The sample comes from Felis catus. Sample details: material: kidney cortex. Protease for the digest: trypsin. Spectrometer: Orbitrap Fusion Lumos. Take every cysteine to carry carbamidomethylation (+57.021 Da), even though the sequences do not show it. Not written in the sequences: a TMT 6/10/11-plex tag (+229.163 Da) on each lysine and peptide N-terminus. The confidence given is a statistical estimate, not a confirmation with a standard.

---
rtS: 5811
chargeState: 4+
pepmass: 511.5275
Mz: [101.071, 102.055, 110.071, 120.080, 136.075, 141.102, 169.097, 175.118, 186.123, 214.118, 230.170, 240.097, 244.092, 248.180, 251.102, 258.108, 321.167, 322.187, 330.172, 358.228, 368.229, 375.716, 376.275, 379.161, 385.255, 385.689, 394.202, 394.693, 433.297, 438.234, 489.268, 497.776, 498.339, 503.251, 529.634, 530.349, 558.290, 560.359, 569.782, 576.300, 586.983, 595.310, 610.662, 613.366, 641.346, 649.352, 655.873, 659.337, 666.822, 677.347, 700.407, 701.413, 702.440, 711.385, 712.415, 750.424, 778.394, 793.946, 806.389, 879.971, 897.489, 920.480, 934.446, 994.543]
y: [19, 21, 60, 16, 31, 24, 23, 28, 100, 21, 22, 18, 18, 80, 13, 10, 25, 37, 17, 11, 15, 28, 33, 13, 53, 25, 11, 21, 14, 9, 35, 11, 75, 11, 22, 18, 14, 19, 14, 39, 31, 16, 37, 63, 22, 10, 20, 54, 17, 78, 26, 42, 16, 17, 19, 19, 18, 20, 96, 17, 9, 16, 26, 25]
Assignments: 110.071 is H immonium; 120.080 is F immonium; 136.075 is Y immonium; 175.118 is y1; 230.170 is tag ion; 244.092 is AGD internal; 368.229 is y3-17; 375.716 is y6^2; 385.255 is y3; 497.776 is y8^2; 498.339 is y4; 613.366 is y5; 750.424 is y6; 897.489 is y7; 994.543 is y8
What it could be:
  NVAGDYISPFHDIPLR | fairly high, 90%
Monoisotopic mass: 2042.0788 Da | Matched intensity: 26% | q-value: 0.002 | Protein match: inorganic diphosphatase (PPA2, A0ABI7ZF46) | Taxon: Felis catus